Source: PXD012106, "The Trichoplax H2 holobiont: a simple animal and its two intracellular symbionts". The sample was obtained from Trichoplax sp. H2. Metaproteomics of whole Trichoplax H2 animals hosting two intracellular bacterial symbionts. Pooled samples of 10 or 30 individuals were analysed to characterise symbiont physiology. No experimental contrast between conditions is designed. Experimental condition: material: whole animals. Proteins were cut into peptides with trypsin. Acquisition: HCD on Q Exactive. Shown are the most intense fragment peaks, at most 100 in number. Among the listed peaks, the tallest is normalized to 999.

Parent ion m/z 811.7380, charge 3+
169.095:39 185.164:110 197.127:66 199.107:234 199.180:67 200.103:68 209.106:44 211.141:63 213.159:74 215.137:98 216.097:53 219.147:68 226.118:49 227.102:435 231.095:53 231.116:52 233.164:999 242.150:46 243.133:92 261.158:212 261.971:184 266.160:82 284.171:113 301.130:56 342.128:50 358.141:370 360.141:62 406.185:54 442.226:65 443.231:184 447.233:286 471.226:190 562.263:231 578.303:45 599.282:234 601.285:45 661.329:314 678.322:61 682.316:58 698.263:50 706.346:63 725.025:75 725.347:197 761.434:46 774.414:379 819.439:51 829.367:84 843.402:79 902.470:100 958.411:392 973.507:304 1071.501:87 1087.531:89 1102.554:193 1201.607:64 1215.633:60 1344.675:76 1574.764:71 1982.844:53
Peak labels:
mz,ion
284.171,y2
447.233,y3
562.263,y4
661.329,y5
774.414,y6
902.470,y7
973.507,y8
1102.554,y9
1215.633,y10
1344.675,y11
1574.764,y13
261.158,b2
266.160,y2-H2O
843.402,y14-NH3++
233.164,a2
185.164,int. IV-CO
199.107,int. PE-CO
200.103,int. AQ
211.141,int. LP
213.159,int. IV
215.137,int. EI-CO
227.102,int. PE
231.095,int. TE
242.150,int. IQ
243.133,int. EI
301.130,int. YH
342.128,int. TEE-H2O
358.141,int. PEM
360.141,int. TEE
442.226,int. IEAQ
471.226,int. LPEM
599.282,int. PEMIQ
Possible identities: {"FLPEMIQTEEIEAQIVDYHK": "99%"}
Modified residues: none | Elemental formula: C110H169N25O35S | Precursor error: -0.5 ppm | Explained intensity: 71% | From protein: FERM domain-containing protein (TRIADDRAFT_55017, B3RQK0) | Neutral mass: 2432.192 Da | Order taken from the database: F1-L2, P3-Q7, T8-E9, H19-K20